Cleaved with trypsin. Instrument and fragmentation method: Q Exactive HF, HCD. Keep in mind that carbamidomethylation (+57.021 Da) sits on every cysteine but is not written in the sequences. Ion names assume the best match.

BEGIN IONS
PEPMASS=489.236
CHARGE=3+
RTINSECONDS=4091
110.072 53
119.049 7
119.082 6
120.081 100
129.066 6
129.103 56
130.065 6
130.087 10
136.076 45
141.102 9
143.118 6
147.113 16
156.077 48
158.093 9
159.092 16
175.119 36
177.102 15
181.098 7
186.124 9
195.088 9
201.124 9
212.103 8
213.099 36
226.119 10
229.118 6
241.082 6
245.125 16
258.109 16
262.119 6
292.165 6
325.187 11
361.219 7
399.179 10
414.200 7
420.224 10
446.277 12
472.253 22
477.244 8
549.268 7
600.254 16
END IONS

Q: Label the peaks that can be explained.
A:
mz,ion
120.08,imm(F)
110.07,imm(H)
156.08,y1
136.08,imm(Y)
213.10,y2
159.09,imm(W)
258.11,internal-QE
600.25,y5
420.22,b3
399.18,y3
195.09,y2-H2O
477.24,b8++
549.27,b4
292.17,b2

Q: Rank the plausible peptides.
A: YKQEIGFSNWGH
Estimated confidence: almost certain

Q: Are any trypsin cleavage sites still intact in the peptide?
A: 1; cleavage was missed after K2.